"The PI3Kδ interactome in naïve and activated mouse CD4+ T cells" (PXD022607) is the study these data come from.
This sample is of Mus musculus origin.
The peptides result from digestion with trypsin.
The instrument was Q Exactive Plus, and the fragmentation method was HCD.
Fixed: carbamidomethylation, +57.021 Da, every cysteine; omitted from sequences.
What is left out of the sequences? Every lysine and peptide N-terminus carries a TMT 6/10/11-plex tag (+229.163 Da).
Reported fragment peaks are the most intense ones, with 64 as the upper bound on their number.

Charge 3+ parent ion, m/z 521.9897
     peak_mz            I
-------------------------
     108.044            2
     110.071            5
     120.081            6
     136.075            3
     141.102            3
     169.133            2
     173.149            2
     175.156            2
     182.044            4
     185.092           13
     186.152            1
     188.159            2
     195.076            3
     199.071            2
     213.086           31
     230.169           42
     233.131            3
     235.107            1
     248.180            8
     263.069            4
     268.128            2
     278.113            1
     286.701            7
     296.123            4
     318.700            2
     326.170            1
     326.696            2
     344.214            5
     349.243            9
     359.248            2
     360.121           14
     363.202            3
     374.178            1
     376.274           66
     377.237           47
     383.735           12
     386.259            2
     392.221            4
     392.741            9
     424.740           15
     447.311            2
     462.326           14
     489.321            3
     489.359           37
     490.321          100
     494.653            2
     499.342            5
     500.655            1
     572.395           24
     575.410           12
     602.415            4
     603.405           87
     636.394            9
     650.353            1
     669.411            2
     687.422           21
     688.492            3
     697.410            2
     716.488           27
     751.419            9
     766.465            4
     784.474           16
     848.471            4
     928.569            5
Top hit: FLILPDM[+15.9949]LK 99%
Mass error: -2.5 ppm
Share of listed intensity explained: 86%
Backbone bonds with an ion: 8 of 8
Organism: Mus musculus
Measured neutral mass: 1562.947 Da
Residues whose order the peaks leave open: none
What each peak is:
y1+: 376.274
y2+: 489.359
y3+: 636.394
y3++: 318.700
y4+: 751.419
y5+: 848.471
y5++: 424.740
b1+: 377.237
b2+: 490.321
b3+: 603.405
b4+: 716.488
b6+: 928.569
y1-NH3+: 359.248
y3-CH4SO+: 572.395
y3-CH4SO++: 286.701
y4-CH4SO+: 687.422
y5-CH4SO+: 784.474
y5-CH4SO++: 392.741
a1+: 349.243
a2+: 462.326
a3+: 575.410
a4+: 688.492
parent-CH4SO+++: 500.655
int(PD-CO): 185.092
int(PD): 213.086
int(DM[+15.9949]): 263.069
int(LPD): 326.170
int(PDM[+15.9949]): 360.121
imm F: 120.081
intact tag: 230.169